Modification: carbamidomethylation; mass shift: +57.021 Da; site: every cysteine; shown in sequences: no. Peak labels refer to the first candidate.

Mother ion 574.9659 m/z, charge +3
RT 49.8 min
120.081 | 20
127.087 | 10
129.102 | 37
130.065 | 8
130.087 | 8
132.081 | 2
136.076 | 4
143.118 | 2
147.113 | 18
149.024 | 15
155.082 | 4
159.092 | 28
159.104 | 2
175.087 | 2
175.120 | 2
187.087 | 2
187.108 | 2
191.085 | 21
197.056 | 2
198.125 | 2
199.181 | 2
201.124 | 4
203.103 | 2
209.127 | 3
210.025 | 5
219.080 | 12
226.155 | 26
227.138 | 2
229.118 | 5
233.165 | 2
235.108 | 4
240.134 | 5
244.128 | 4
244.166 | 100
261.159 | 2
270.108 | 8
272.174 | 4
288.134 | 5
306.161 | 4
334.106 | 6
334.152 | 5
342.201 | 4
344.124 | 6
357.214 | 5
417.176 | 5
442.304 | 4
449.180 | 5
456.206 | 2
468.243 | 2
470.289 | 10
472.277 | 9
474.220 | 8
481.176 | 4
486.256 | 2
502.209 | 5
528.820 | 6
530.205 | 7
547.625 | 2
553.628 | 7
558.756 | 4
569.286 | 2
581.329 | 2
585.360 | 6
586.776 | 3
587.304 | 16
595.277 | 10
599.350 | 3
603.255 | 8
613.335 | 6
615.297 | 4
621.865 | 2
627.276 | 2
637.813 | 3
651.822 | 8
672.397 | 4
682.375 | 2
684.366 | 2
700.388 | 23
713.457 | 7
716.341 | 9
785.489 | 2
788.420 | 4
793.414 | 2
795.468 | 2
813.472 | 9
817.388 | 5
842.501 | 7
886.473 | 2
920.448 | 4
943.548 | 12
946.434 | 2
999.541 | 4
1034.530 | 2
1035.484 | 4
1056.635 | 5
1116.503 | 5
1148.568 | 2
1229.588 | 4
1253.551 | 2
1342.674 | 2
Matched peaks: 147.11 y1 +K | 244.17 y2 +P | 585.36 y5 +DLI | 713.46 y6 +K | 842.50 y7 +E | 943.55 y8 +T | 472.28 y8++ | 1056.64 y9 +L | 528.82 y9++ | 621.87 y10++ +W | 788.42 y13++ +ADF | 219.08 b2 +M[+15.9949]A | 334.11 b3 +D | 481.18 b4 +F | 1253.55 b10 | 627.28 b10++ | 129.10 y1-H2O | 130.09 y1-NH3 | 226.16 y2-H2O | 227.14 y2-NH3 | 155.08 b2-CH4SO | 270.11 b3-CH4SO | 417.18 b4-CH4SO | 603.26 b5-CH4SO | 716.34 b6-CH4SO | 817.39 b7-CH4SO | 946.43 b8-CH4SO | 191.09 a2 | 553.63 prec-CH4SO+++ | 569.29 prec-NH3+++ | 201.12 internal DL-CO | 229.12 internal DL | 244.13 internal KD | 306.16 internal FW-CO | 334.15 internal FW | 342.20 internal DLI | 357.21 internal KDL | 449.18 internal DFW | 474.22 internal TEKD | 486.26 internal EKDL | 120.08 imm(F) | 159.09 imm(W)
Best candidate: M[+15.9949]ADFWLTEKDLIPK
Estimated probability: 99%
Other possibilities: -
Modifications: oxidation on M1 | Molecular formula: C80H123N17O23S | Theoretical neutral mass: 1721.8698 Da | Mass error: +3.5 ppm | Explained intensity: 63% | Organism: Homo sapiens | Observed mass: 1721.876 Da | Order taken from the database: none

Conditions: Sample origin: Homo sapiens. Proteins were proteolysed with trypsin. Acquisition details: instrument Q Exactive HF, fragmentation HCD.